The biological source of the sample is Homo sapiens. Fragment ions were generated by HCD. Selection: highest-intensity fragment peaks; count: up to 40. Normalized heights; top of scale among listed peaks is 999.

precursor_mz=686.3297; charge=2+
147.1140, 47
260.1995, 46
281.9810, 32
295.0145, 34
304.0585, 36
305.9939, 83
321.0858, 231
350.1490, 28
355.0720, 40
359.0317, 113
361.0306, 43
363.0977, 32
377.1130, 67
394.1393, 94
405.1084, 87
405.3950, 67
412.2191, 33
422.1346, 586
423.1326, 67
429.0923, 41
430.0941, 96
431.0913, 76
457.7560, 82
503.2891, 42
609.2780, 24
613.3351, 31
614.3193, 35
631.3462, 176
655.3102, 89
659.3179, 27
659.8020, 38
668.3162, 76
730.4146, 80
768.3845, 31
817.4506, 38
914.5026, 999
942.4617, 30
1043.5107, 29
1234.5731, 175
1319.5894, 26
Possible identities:
1) (ac)-WNDPSVQQDIK - 0.90
Modifications: acetylation on the N-terminus
Calculated monoisotopic mass: 1370.6466 Da
Matched intensity: 42%
From protein: Endoplasmic reticulum chaperone BiP (HSPA5, P11021)
Protein positions: 103-113
Order not fixed by the main ion series: W1-D3, Q8-D9
Fragment annotation:
147.1140,y1
260.1995,y2
457.7560,y8++
503.2891,y4
613.3351,y5-H2O
614.3193,y5-NH3
631.3462,y5
655.3102,internal PSVQQD
730.4146,y6
817.4506,y7
914.5026,y8